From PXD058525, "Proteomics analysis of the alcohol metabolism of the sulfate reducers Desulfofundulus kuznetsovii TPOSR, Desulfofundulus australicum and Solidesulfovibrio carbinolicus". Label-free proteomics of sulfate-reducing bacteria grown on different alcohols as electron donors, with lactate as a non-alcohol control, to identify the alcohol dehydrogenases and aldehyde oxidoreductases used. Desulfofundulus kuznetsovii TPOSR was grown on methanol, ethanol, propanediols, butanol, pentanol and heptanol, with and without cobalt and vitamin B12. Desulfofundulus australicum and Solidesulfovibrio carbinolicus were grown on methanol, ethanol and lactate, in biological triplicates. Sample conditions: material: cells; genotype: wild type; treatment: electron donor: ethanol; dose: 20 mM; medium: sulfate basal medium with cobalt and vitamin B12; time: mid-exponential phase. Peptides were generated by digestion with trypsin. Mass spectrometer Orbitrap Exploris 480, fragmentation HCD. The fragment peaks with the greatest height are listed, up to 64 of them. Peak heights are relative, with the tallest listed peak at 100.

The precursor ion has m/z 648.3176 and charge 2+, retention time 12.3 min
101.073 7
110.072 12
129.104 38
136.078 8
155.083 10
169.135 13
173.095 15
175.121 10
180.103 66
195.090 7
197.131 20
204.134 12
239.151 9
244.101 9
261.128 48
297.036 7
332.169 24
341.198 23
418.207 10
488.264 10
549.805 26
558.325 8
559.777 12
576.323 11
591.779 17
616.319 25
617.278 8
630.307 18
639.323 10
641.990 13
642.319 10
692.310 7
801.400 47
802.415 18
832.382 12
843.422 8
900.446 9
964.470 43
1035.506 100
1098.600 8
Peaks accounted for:
m/z 101.07: immonium Q
m/z 110.07: immonium H
m/z 129.10: y1-H2O
m/z 136.08: immonium Y
m/z 195.09: int. HG
m/z 197.13: b2-CH4SO
m/z 204.13: y2
m/z 261.13: b2
m/z 332.17: b3
m/z 341.20: y3
m/z 488.26: y4
m/z 559.78: y10-CH4SO++
m/z 591.78: y10++
m/z 616.32: y5
m/z 801.40: y7
m/z 964.47: y8
m/z 1035.51: y9
Ranked matches: {"LM(ox)AYGQQFHGK": "confident, 99%"}
PTMs: oxidation on M2
Explained intensity: 59%